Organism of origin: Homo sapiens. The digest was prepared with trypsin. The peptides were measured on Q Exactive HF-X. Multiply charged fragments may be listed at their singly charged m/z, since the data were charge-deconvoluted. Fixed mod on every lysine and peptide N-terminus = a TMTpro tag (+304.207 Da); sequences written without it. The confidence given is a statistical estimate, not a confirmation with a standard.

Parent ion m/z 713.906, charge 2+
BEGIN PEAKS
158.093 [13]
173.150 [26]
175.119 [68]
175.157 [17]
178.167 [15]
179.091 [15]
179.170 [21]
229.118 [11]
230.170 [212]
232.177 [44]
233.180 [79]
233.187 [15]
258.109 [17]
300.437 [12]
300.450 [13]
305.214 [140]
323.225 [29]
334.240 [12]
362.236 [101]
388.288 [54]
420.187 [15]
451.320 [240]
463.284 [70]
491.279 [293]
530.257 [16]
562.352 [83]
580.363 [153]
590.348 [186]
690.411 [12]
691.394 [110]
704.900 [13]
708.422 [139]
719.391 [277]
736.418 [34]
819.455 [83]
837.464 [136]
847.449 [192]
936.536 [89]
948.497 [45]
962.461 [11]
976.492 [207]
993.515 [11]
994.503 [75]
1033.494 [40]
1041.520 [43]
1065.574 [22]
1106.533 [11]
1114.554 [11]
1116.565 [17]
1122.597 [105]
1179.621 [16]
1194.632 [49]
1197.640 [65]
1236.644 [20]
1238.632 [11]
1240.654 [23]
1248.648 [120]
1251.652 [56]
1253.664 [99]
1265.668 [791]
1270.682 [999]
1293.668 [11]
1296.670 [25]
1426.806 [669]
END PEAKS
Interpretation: GEVEQEK (confidence 99%)
Theoretical neutral mass: 1425.7961 Da | Matched intensity: 50% | Backbone bonds with an ion: 6 of 6 | Protein: Plasma membrane calcium-transporting ATPase 4 (ATP2B4, P23634) | Precursor neutral mass: 1425.797 Da
Ion assignments: {"y1": 451.320, "y2": 580.363, "y3": 708.422, "y4": 837.464, "y5": 936.536, "y6": 1065.574, "b1": 362.236, "b2": 491.279, "b3": 590.348, "b4": 719.391, "b5": 847.449, "b6": 976.492, "y3-H2O": 690.411, "y3-NH3": 691.394, "y4-H2O": 819.455, "a1": 334.240, "a2": 463.284, "a3": 562.352, "a6": 948.497, "p-H2O(2+)": 704.900, "p": 1426.806, "cleaved tag": 305.214}